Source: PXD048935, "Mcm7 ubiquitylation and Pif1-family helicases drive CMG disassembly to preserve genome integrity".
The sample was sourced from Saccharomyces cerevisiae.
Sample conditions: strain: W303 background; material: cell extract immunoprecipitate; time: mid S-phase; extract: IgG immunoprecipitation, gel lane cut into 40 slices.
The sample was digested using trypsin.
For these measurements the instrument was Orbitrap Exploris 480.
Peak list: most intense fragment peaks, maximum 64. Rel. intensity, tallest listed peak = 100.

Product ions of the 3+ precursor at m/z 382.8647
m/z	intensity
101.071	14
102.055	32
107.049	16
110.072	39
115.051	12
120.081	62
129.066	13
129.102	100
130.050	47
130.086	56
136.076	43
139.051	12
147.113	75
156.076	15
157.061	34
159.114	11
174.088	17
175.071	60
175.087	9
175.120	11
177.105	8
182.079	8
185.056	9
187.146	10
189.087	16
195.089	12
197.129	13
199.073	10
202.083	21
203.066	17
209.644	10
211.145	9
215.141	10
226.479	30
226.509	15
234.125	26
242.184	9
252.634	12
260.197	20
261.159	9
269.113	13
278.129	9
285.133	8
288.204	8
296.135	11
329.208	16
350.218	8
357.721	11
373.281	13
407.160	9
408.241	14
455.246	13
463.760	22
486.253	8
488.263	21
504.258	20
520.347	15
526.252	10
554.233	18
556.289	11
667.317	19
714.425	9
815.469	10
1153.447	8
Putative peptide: DSETGHFLLK - 99%
Elemental formula: C51H79N13O17
Error: +0.5 ppm
Explained intensity: 49%
Cleavages seen: 8 of 9
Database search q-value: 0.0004
Order taken from the database: D1-S2
Fragment assignments: 102.055 immonium E | 110.072 immonium H | 120.081 immonium F | 129.102 y1-H2O | 130.086 y1-NH3 | 147.113 y1 | 175.071 a2 | 185.056 b2-H2O | 187.146 y3 2+ | 203.066 b2 | 242.184 y2-H2O | 260.197 y2 | 296.135 int(TGH) | 329.208 y5 2+ | 357.721 y6 2+ | 373.281 y3 | 408.241 y7 2+ | 463.760 y8-H2O 2+ | 520.347 y4 | 714.425 y6 | 815.469 y7